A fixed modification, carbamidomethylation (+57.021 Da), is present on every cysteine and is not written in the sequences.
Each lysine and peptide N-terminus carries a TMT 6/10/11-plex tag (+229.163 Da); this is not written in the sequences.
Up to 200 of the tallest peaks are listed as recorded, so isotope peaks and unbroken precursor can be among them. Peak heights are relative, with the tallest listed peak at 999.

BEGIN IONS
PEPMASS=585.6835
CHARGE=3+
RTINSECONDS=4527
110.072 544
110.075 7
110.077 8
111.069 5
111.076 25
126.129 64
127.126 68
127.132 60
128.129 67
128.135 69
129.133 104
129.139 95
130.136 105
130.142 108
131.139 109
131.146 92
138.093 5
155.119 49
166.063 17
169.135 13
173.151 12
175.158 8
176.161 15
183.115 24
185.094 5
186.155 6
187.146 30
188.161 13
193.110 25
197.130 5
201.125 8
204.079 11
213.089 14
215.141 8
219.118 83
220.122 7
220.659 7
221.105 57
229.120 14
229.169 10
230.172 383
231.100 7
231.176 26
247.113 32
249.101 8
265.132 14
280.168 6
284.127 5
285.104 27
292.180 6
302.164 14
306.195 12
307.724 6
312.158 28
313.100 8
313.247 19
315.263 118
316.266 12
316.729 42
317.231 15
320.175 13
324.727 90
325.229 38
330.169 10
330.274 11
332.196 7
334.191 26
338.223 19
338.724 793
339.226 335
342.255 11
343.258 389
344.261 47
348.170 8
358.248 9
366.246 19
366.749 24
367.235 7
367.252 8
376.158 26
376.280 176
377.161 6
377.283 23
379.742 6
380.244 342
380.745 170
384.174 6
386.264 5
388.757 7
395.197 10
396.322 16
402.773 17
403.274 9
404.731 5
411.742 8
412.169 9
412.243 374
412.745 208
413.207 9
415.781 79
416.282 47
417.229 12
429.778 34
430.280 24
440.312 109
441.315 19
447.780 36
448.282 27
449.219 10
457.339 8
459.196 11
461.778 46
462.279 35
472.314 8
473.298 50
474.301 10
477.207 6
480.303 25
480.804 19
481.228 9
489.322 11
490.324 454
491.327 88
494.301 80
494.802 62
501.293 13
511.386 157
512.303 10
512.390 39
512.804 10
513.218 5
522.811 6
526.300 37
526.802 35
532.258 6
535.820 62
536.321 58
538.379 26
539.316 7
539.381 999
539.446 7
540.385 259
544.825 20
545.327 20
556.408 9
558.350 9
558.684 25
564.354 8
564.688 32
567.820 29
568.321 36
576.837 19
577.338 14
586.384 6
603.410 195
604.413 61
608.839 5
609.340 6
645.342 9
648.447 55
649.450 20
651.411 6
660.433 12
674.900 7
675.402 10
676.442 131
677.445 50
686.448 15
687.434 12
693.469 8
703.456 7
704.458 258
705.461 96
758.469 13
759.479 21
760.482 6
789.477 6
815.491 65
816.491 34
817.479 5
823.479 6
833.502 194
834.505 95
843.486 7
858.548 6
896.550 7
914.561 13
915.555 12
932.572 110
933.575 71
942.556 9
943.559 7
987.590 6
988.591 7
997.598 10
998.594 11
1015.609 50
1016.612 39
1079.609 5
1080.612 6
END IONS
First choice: IPVHM[+15.9949]VETINK
Posterior probability: 99%
Competing matches: n/a
Explained intensity: 79%; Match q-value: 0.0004; Taxon: Desulfitobacterium hafniense; Order taken from the database: none
Explained peaks: 110.07 is imm(H), 126.13 is tag reporter, 127.13 is tag reporter, 127.13 is tag reporter, 128.13 is tag reporter, 128.14 is tag reporter, 129.13 is tag reporter, 129.14 is tag reporter, 130.14 is tag reporter, 130.14 is tag reporter, 131.14 is tag reporter, 131.15 is tag reporter, 169.14 is PV-CO internal, 187.15 is TI-CO internal, 197.13 is PV internal, 201.13 is VE-CO internal, 213.09 is ET-H2O internal, 215.14 is TI internal, 219.12 is M[+15.9949]V-CO internal, 220.12 is M[+15.9949]V-CO internal M+1, 229.12 is VE internal, 230.17 is tag ion, 231.10 is ET internal, 231.18 is tag ion M+1, 247.11 is M[+15.9949]V internal, 285.10 is HM[+15.9949] internal, 312.16 is VET-H2O internal, 315.26 is a1, 316.27 is a1 M+1, 330.17 is VET internal, 334.19 is PVH internal, 338.72 is b4²⁺, 339.23 is b4²⁺ M+1, 343.26 is b1, 344.26 is b1 M+1, 376.16 is M[+15.9949]VE internal, 376.28 is y1, 377.16 is M[+15.9949]VE internal M+1, 377.28 is y1 M+1, 384.17 is VHM[+15.9949] internal, 412.24 is b5²⁺, 412.75 is b5²⁺ M+1, 440.31 is b2, 441.32 is b2 M+1, 461.78 is b6²⁺, 462.28 is b6²⁺ M+1, 472.31 is y2-H2O, 473.30 is y2-NH3, 474.30 is y2-NH3 M+1, 477.21 is M[+15.9949]VET internal, 481.23 is PVHM[+15.9949] internal, 490.32 is y2, 491.33 is y2 M+1, 511.39 is a3, 512.39 is a3 M+1, 513.22 is HM[+15.9949]VE internal, 526.30 is b7²⁺, 526.80 is b7²⁺ M+1, 539.38 is b3, 540.39 is b3 M+1, 564.35 is parent-CH4SO³⁺, 567.82 is b8-H2O²⁺, 568.32 is b8-H2O²⁺ M+1, 576.84 is y8-CH4SO²⁺, 577.34 is y8-CH4SO²⁺ M+1, 603.41 is y3, 604.41 is y3 M+1, 608.84 is y8²⁺, 609.34 is y8²⁺ M+1, 648.45 is a4, 649.45 is a4 M+1, 676.44 is b4, 677.45 is b4 M+1, 686.45 is y4-H2O, 687.43 is y4-NH3, 704.46 is y4, 705.46 is y4 M+1, 759.48 is b5-CH4SO, 760.48 is b5-CH4SO M+1, 815.49 is y5-H2O, 816.49 is y5-H2O M+1, 823.48 is b5, 833.50 is y5, 834.51 is y5 M+1, 858.55 is b6-CH4SO, 914.56 is y6-H2O, 932.57 is y6, 933.58 is y6 M+1, 987.59 is b7-CH4SO, 1015.61 is y7-CH4SO, 1016.61 is y7-CH4SO M+1, 1079.61 is y7, 1080.61 is y7 M+1

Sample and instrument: The sample is from Desulfitobacterium hafniense DCB-2. Conditions of this sample: strain: DCB-2; material: cells; extract: OFF-Gel peptide fraction; fraction: 09. Enzymatic digestion was performed using trypsin. The instrument was Orbitrap Fusion Lumos, and the fragmentation method was HCD.